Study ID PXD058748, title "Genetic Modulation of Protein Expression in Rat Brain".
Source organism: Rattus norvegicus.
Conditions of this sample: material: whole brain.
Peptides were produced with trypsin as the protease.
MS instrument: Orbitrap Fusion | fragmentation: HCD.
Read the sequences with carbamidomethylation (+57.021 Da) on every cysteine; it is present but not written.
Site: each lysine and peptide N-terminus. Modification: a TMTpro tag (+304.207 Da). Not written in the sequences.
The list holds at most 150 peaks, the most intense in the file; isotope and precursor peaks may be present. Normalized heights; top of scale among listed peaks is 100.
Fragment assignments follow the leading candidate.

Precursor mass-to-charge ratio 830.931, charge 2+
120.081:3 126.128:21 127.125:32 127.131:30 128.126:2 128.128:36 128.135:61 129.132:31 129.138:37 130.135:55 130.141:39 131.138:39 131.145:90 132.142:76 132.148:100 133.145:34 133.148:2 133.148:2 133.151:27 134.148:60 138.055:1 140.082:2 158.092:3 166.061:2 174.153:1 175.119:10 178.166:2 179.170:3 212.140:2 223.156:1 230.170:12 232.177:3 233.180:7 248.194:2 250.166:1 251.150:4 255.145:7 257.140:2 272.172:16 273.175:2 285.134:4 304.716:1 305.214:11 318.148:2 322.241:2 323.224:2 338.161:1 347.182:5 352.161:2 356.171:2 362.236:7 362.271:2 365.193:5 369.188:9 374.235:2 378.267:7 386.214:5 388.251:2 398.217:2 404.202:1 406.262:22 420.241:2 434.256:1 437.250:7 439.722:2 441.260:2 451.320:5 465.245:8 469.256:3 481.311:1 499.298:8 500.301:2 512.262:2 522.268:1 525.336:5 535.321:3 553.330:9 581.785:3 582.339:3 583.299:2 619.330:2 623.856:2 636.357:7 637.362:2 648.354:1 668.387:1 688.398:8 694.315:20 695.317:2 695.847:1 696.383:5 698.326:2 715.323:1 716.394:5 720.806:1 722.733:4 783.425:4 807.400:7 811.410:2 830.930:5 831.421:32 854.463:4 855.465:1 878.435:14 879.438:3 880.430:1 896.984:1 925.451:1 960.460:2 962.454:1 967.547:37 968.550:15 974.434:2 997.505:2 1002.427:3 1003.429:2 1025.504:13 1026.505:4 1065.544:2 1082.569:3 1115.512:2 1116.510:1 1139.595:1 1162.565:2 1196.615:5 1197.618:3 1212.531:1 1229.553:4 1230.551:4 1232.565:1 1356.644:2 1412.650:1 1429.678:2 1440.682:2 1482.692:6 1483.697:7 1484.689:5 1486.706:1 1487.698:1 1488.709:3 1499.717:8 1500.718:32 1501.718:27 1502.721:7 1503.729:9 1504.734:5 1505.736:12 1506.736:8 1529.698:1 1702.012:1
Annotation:
175.119 → y1+ +R
272.172 → y2+ +P
386.214 → y3+ +N
499.298 → y4+ +L
636.357 → y5+ +H
783.425 → y6+ +F
854.463 → y7+ +A
967.547 → y8+ +I
1082.569 → y9+ +D
1139.595 → y10+ +G
1196.615 → y11+ +G
465.245 → b1+ +C
522.268 → b2+ +G
694.315 → b4+ +GD
807.400 → b5+ +I
878.435 → b6+ +A
1025.504 → b7+ +F
1162.565 → b8+ +H
581.785 → b8++
158.092 → y1-NH3+
255.145 → y2-NH3+
369.188 → y3-NH3+
619.330 → y5-NH3+
1065.544 → y9-NH3+
437.250 → a1+
997.505 → a7+
830.930 → precursor++
356.171 → internal AFH
365.193 → internal HLN
398.217 → internal FHL
469.256 → internal IAFH
512.262 → internal FHLN
120.081 → immonium F
305.214 → tag ion
126.128 → reporter ion
127.125 → reporter ion
127.131 → reporter ion
128.126 → reporter ion
128.128 → reporter ion
128.135 → reporter ion
129.132 → reporter ion
129.138 → reporter ion
130.135 → reporter ion
130.141 → reporter ion
131.138 → reporter ion
131.145 → reporter ion
132.142 → reporter ion
132.148 → reporter ion
133.145 → reporter ion
133.148 → reporter ion
133.148 → reporter ion
133.151 → reporter ion
134.148 → reporter ion
273.175 → y2+ iso1
500.301 → y4+ iso1
637.362 → y5+ iso1
695.317 → b4+ iso1
855.465 → y7+ iso1
879.438 → b6+ iso1
968.550 → y8+ iso1
1026.505 → b7+ iso1
1197.618 → y11+ iso1
Putative IDs:
  CGGDIAFHLNPR: 0.99
Modifications: only the fixed ones | Theoretical neutral mass: 1659.8476 Da | Share of listed intensity explained: 73% | Cleavages seen: 11 of 11 | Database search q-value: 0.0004 | Precursor neutral mass: 1659.847 Da | Residues whose order the peaks leave open: none